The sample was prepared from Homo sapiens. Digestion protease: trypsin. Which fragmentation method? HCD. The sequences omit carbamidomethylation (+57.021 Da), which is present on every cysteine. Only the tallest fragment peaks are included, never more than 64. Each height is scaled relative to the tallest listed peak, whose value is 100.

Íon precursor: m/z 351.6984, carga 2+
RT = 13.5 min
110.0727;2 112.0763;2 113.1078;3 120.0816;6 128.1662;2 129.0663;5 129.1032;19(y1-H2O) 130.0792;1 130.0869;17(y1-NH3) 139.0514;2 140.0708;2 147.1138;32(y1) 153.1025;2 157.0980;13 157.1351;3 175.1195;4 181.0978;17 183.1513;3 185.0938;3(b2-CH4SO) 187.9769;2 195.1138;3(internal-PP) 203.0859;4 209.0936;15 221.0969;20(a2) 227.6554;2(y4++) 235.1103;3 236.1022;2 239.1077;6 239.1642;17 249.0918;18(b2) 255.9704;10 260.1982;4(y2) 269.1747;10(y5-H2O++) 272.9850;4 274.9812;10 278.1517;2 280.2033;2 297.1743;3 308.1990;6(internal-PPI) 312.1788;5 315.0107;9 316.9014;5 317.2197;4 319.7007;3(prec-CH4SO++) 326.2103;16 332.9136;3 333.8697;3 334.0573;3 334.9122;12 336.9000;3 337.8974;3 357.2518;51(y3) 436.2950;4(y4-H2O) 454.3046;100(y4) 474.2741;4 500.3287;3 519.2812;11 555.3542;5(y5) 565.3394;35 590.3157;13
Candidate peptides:
1. M(ox)TPPIK [high]
Modifications: oxidation on M1
Calculated monoisotopic mass: 701.3782 Da
Precursor error: +5.8 ppm
Intensity explained: 51%
Backbone bonds with an ion: 5 of 5
Source protein: Splicing factor 3B subunit 1 (SF3B1, O75533)
Precursor neutral mass: 701.382 Da